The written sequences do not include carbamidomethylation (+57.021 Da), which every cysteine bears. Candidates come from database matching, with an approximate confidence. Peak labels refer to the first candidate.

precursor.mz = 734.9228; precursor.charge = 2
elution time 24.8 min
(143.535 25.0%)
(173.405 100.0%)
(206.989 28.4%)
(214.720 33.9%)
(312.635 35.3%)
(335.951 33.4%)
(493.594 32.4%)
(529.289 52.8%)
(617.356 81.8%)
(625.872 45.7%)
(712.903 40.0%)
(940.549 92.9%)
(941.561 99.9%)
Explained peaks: 940.549 (y8) | 617.356 (y11-NH3++) | 529.289 (b5) | 625.872 (y11++)
Top hit: AFPGRPVTIVQQR
Conf.: 60%
Measured neutral mass: 1467.831 Da

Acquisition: The biological material was derived from Ferrimicrobium acidiphilum DSM 19497. Sample conditions: strain: DSM 19497; material: cells. The digestion used trypsin. Instrument and fragmentation method: Orbitrap Fusion, HCD.